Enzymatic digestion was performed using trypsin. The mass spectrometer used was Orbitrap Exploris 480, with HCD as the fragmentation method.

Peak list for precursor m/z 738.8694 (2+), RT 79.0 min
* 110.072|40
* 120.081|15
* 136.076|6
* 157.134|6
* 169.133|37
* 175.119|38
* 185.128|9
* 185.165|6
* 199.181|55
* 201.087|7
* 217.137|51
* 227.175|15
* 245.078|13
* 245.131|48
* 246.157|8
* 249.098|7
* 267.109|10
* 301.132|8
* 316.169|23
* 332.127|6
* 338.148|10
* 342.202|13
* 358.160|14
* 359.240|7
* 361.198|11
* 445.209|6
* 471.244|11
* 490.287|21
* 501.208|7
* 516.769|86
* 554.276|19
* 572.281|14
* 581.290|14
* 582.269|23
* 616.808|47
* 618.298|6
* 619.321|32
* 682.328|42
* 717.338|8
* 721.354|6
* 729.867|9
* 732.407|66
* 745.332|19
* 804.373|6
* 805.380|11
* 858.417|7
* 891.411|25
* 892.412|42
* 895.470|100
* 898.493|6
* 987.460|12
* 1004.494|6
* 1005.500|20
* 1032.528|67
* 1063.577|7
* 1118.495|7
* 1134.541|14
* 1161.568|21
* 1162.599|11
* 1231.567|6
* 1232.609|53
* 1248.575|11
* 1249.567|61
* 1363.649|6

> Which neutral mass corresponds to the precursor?
It comes to 1475.724 Da, via (m/z − 1.00728) × 2.

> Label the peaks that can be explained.
895.470 [y7], 516.769 [y8(2+)], 1032.528 [y8], 732.407 [y6], 1232.609 [y10], 217.137 [a2], 245.131 [b2], 616.808 [y10(2+)], 682.328 [y11(2+)], 110.072 [imm. H], 175.119 [y1], 619.321 [y5], 316.169 [b3], 582.269 [b5], 1161.568 [y9], 554.276 [a5], 745.332 [b6], 581.290 [y9(2+)], 572.281 [y9-18(2+)], 987.460 [b8], 338.148 [int AEH], 267.109 [int EH], 729.867 [precursor-18(2+)], 185.128 [int LA], 301.132 [int HY], 246.157 [y2], 717.338 [a6], 1118.495 [b9], 359.240 [y3], 858.417 [b7], 249.098 [int EH-18], 201.087 [int AE], 501.208 [int AEHY], 157.134 [int LA-28], 445.209 [b4], 136.076 [imm. Y], 1363.649 [y11], 332.127 [int MAE]

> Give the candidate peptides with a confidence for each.
LMAEHYLEMLAR (near certain, 99%)